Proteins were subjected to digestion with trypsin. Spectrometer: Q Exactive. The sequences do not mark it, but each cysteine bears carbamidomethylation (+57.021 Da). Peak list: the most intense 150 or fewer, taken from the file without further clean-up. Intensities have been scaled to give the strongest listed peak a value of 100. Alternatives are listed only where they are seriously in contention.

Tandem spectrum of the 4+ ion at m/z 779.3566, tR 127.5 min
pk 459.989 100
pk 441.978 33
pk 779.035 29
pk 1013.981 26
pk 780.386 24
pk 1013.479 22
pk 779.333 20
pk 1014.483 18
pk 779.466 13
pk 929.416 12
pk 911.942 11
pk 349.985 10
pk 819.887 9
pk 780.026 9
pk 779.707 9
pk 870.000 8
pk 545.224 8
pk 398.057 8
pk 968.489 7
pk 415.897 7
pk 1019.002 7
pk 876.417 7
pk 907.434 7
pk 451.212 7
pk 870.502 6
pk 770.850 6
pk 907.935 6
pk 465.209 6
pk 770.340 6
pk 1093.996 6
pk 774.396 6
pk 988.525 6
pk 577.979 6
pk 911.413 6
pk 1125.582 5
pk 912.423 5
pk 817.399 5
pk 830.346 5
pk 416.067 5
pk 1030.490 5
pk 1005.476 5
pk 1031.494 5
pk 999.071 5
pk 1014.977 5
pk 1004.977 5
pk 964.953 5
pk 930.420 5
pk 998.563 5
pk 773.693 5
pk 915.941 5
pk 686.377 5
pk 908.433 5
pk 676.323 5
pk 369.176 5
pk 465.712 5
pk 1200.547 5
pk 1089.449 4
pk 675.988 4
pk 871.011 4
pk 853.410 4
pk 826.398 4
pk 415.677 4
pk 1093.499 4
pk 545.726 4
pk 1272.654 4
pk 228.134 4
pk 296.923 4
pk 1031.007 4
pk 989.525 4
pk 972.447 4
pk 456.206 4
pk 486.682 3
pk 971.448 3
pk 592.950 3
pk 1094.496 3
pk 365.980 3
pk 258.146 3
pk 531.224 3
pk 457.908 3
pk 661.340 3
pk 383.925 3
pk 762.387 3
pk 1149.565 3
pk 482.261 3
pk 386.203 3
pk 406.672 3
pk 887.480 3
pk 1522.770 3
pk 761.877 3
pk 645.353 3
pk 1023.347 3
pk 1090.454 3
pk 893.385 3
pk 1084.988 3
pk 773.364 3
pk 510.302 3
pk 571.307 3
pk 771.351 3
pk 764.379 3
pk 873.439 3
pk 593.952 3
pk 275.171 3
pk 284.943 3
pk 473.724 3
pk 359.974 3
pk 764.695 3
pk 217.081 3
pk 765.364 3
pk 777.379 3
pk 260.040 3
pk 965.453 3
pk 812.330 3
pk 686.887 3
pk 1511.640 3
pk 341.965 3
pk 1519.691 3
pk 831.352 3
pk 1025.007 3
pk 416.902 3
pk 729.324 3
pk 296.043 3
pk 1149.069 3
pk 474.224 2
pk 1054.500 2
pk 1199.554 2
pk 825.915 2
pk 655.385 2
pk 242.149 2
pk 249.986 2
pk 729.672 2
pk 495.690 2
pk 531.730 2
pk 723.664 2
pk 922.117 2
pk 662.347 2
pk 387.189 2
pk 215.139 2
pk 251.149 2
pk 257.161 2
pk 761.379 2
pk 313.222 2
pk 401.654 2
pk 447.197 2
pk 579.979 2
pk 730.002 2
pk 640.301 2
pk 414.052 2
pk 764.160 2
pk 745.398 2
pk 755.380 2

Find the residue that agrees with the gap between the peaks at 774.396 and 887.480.
For a gap of 113.084, the match is leucine or isoleucine (L/I), with residue mass 113.084.

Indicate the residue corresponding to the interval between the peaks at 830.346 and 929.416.
gap=99.070; residue=valine (V); residue mass=99.068

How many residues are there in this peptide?
Peptide length = 25 residues.

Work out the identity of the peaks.
y2 +QK 275.17; y5 +ELQ 645.35; y6 +E 774.40; y7 +I 887.48; y8 +T 988.53; y9 +H 1125.58; y10 +F 1272.65; y12 +SY 1522.77; y12^2 761.88; y13^2 +Q 825.92; y14^2 +Y 907.43; y15^2 +D 964.95; y16^2 +P 1013.48; y16^3 675.99; y17^2 +C 1093.50; y17^3 729.32; b7 830.35; b7^2 415.68; b8 +V 929.42; b8^2 465.21; b9 +C 1089.45; b9^2 545.22; y2-H2O 257.16; y2-NH3 258.15; y3-NH3 386.20; y13-NH3^2 817.40; y16-NH3^2 1004.98; y17-NH3^2 1084.99; b7-H2O 812.33; b7-H2O^2 406.67; b8-H2O 911.41; b8-H2O^2 456.21; b8^2+i 465.71; b9^2+i 545.73; y16^3+i 676.32; b7+i 831.35; y14^2+i 907.94; y14^2+2i 908.43; b8-H2O+i 912.42; b8+i 930.42; y15^2+i 965.45; y8+i 989.53; y16-NH3^2+i 1005.48; y16^2+i 1013.98; y16^2+2i 1014.48; y16^2+3i 1014.98; b9+i 1090.45; y17^2+i 1094.00; y17^2+2i 1094.50

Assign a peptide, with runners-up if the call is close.
SKCHESTVCPDYQSYFHTIEELQQK (0.99)

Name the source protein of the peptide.
Keratin, type I cuticular Ha8 (KRT38, O76015, Homo sapiens), residues 140 to 164.

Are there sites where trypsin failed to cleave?
Count: 1. Location: after K2.

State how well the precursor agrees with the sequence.
Theory gives m/z 779.3537; the error is then +3.7 ppm.

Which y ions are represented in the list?
y2, y5, y6, y7, y8, y9, y10, y12, y13, y14, y15, y16 and y17.